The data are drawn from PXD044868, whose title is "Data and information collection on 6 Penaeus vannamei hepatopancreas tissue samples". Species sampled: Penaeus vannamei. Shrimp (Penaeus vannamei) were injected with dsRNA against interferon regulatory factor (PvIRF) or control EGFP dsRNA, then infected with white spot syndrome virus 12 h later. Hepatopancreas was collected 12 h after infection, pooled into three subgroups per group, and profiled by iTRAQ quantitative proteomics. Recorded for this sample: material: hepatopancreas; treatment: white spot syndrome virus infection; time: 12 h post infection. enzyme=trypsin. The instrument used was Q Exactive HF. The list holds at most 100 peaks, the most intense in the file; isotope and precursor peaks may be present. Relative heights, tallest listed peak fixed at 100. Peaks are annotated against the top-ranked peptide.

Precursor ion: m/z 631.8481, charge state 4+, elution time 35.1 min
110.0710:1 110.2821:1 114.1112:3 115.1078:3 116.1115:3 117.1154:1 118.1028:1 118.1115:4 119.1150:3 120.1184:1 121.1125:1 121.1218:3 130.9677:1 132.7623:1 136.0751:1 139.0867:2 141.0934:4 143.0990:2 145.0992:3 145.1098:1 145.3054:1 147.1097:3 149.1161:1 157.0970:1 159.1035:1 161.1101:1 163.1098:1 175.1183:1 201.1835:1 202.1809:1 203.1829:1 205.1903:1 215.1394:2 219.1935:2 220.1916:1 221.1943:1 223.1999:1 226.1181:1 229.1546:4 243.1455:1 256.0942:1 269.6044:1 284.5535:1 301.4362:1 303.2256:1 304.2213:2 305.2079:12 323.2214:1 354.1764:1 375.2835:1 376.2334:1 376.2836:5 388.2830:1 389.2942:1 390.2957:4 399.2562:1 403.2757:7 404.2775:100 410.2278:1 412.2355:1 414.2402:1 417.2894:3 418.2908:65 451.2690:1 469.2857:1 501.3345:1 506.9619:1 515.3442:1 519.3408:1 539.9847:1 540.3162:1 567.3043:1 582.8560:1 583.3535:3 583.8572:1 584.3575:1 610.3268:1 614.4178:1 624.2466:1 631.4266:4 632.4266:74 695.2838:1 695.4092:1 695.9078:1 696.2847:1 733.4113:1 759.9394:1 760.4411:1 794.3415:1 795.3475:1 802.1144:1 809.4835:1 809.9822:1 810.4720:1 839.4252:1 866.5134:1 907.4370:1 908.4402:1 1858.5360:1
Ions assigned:
- reporter, 114.1112
- reporter, 115.1078
- reporter, 116.1115
- reporter, 117.1154
- reporter, 118.1028
- reporter, 118.1115
- reporter, 119.1150
- reporter, 120.1184
- reporter, 121.1125
- reporter, 121.1218
- y1, 175.1183
- b5²⁺, 583.3535
- b5²⁺ iso1, 583.8572
- b5²⁺ iso2, 584.3575
- y5, 624.2466
- y6, 695.2838
- b7²⁺, 695.9078
- y6 iso1, 696.2847
- b4, 733.4113
- b8²⁺, 759.9394
- b8²⁺ iso1, 760.4411
- y7, 794.3415
- y7 iso1, 795.3475
- b9²⁺, 809.4835
- b9²⁺ iso1, 809.9822
- y8, 907.4370
- y8 iso1, 908.4402
Interpretation: (+304.21)-ALEDK(+304.21)PQQVIVAC(+57.02)SSDR (60%)